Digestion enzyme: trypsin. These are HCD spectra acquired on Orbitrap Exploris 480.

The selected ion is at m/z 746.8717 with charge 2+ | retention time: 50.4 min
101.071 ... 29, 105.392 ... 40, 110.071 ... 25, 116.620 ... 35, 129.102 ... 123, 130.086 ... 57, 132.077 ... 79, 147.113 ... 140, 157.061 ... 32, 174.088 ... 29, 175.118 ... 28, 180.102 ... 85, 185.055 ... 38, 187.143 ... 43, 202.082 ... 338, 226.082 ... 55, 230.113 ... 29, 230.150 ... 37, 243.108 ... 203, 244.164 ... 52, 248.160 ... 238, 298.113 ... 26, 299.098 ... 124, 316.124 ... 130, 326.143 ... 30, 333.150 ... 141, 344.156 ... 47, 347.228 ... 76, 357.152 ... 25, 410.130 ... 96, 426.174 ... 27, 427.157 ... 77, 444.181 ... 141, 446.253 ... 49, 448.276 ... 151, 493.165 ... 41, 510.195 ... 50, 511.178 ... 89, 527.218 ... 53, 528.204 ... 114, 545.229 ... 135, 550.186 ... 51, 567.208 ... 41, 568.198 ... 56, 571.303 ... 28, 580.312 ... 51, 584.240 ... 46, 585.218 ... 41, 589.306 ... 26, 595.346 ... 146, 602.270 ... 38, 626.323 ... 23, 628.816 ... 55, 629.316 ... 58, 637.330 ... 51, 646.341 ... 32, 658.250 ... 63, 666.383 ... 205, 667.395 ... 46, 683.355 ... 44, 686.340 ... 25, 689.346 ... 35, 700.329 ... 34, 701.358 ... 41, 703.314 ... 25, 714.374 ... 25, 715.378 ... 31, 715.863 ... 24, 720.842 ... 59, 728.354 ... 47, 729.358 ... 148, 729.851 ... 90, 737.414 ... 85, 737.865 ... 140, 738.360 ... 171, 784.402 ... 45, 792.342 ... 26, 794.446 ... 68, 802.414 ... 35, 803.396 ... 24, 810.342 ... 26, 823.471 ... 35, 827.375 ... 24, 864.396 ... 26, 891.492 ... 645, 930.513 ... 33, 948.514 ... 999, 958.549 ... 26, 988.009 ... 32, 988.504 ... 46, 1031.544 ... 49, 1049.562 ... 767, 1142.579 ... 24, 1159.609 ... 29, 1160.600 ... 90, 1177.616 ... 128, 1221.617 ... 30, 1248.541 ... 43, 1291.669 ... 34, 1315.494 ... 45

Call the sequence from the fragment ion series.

The neutral mass of the precursor (m/z 746.8717, 2+) is 1491.729 Da.

With water plus a proton (19.018) as the starting point, the y ladder from the C-terminus reads:
y1 147.113: +128.095 = K
y2 248.160: +101.047 = T
y3 347.228: +99.068 = V
y4 448.276: +101.048 = T
y5 595.346: +147.070 = F
y6 666.383: +71.037 = A
y7 737.414: +71.031 = A
y8 794.446: +57.032 = G
y9 891.492: +97.046 = P
y10 948.514: +57.022 = G
y11 1049.562: +101.048 = T
y12 1177.616: +128.054 = Q
y13 1291.669: +114.053 = N
What remains between the final y ion and the whole peptide (MH+)? 201.07 = a gap that fits N + S (order open)

b ladder, starting at 1.007 for a proton, read from the N-terminus:
b2 202.082: +201.075 = a gap that fits N + S (order open)
b3 316.124: +114.042 = N
b4 444.181: +128.057 = Q
b5 545.229: +101.048 = T
b? 827.375: +282.146 = an unread stretch

These steps get as far as (201.075 Da)NQTGPGAAFTVTK, leaving the gaps open.

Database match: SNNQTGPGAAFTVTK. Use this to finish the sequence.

Gap 201.075 -> SN (201.075)
The whole peptide comes to 1491.732 Da, against 1491.729 measured.

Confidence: 99%
Peak annotations:
m/z 101.071: imm Q
m/z 129.102: y1-18
m/z 130.086: y1-17
m/z 147.113: y1
m/z 174.088: a2
m/z 185.055: b2-17
m/z 202.082: b2
m/z 230.113: int QT
m/z 230.150: y2-18
m/z 243.108: int NQ
m/z 248.160: y2
m/z 298.113: b3-18
m/z 299.098: b3-17
m/z 316.124: b3
m/z 326.143: int NQT-18
m/z 344.156: int NQT
m/z 347.228: y3
m/z 357.152: int NNQ
m/z 426.174: b4-18
m/z 427.157: b4-17
m/z 444.181: b4
m/z 446.253: y9^2
m/z 448.276: y4
m/z 527.218: b5-18
m/z 528.204: b5-17
m/z 545.229: b5
m/z 580.312: y12-18^2
m/z 584.240: b6-18
m/z 585.218: b6-17
m/z 589.306: y12^2
m/z 595.346: y5
m/z 637.330: y13-18^2
m/z 646.341: y13^2
m/z 666.383: y6
m/z 737.414: y7
m/z 737.865: p-18^2
m/z 738.360: p-17^2
m/z 794.446: y8
m/z 810.342: b9-17
m/z 827.375: b9
m/z 891.492: y9
m/z 930.513: y10-18
m/z 948.514: y10
m/z 1031.544: y11-18
m/z 1049.562: y11
m/z 1159.609: y12-18
m/z 1160.600: y12-17
m/z 1177.616: y12
m/z 1291.669: y13